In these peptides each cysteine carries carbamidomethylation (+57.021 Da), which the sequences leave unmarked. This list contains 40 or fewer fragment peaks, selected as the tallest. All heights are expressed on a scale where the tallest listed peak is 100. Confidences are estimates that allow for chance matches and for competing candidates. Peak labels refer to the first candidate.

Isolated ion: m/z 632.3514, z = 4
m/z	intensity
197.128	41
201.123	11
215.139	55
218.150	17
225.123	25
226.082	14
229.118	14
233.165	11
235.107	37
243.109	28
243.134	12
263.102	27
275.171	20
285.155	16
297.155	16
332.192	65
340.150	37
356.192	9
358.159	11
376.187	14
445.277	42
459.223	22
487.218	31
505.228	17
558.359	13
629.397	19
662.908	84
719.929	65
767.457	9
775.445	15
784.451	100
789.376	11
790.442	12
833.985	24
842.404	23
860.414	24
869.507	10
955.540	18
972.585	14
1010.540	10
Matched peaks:
218.15: y2
275.17: y3
332.19: y4
445.28: y5
558.36: y6
629.40: y7
972.59: y10
662.91: y13^2
719.93: y14^2
784.45: y15^2
833.99: y16^2
869.51: y17^2
243.13: b2
358.16: b3
505.23: b4
789.38: b7
860.41: b8
201.12: y2-NH3
775.45: y15-H2O^2
225.12: b2-H2O
340.15: b3-H2O
487.22: b4-H2O
842.40: b8-H2O
215.14: a2
197.13: PV internal
229.12: ID internal
235.11: DF-CO internal
243.11: GNA internal
263.10: DF internal
285.16: LGN internal
356.19: LGNA internal
376.19: IDF internal
Best hit: EIDFLGNAVENPVRPFVAILGGAK 0.99
Modified residues: none
Theoretical neutral mass: 2525.3642 Da
Intensity explained: 89%
Bond coverage: 15 of 23
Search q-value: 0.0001
Species: Roseburia intestinalis
Observed mass: 2525.376 Da
Order taken from the database: E1-I2, L5-N7, P12-R14, P15-V17, A23-K24

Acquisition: The sample was taken from Roseburia intestinalis L1-82. The study asks how the gut Firmicute Roseburia intestinalis degrades dietary β-mannans. Cultures grown on YCFA with glucose or acetylated galactoglucomannan (AcGGM) as sole carbon source were compared by label-free proteomics of gel-fractionated proteins. Conditions of this sample: strain: L1-82; genome: PRJNA30005; medium: YCFA with 0.5% glucose; time: mid-exponential phase. Proteins were subjected to digestion with trypsin. Spectra were recorded on Q Exactive using HCD fragmentation.